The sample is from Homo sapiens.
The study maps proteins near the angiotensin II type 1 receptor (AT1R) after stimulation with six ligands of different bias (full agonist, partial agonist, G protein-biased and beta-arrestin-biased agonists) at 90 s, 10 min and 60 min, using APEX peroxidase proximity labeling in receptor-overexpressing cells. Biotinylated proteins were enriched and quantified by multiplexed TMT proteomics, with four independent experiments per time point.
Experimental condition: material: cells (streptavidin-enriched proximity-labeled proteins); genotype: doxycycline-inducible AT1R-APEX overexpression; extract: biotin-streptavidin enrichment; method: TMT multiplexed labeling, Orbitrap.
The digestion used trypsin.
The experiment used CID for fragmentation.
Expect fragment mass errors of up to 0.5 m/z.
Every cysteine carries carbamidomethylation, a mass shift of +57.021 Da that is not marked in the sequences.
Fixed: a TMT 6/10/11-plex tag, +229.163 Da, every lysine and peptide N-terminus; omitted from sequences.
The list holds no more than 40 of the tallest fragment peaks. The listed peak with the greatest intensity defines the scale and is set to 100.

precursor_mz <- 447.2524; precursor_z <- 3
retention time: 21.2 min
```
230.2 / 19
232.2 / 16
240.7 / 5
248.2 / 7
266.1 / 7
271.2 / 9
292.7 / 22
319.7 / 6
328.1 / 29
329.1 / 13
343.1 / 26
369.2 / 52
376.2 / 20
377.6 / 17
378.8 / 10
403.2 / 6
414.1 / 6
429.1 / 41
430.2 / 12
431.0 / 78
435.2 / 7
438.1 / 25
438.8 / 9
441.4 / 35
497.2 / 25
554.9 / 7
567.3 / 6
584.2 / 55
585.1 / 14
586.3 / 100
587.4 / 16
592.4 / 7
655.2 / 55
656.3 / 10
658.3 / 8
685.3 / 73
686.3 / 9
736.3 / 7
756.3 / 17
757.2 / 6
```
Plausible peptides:
- VWAVASQHGR (confident, 99%)
Mods: only the fixed ones
Mass error: -0.4 ppm
Matched intensity: 64%
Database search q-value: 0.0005
Taxon: Homo sapiens
Precursor neutral mass: 1338.735 Da
Annotation:
```
230.2 / 19 unknown
232.2 / 16 y2
240.7 / 5 unknown
248.2 / 7 unknown
266.1 / 7 unknown
271.2 / 9 unknown
292.7 / 22 y5^2+
319.7 / 6 unknown
328.1 / 29 y6^2+
329.1 / 13 unknown
343.1 / 26 unknown
369.2 / 52 y3
376.2 / 20 unknown
377.6 / 17 y7^2+
378.8 / 10 unknown
403.2 / 6 unknown
414.1 / 6 unknown
429.1 / 41 unknown
430.2 / 12 unknown
431.0 / 78 unknown
435.2 / 7 unknown
438.1 / 25 unknown
438.8 / 9 unknown
441.4 / 35 parent-18^3+
497.2 / 25 y4
554.9 / 7 b8^2+
567.3 / 6 unknown
584.2 / 55 y5
585.1 / 14 y5 isotope
586.3 / 100 b3
587.4 / 16 b3 isotope
592.4 / 7 unknown
655.2 / 55 y6
656.3 / 10 y6 isotope
658.3 / 8 unknown
685.3 / 73 b4
686.3 / 9 b4 isotope
736.3 / 7 y7-18
756.3 / 17 b5
757.2 / 6 b5 isotope
```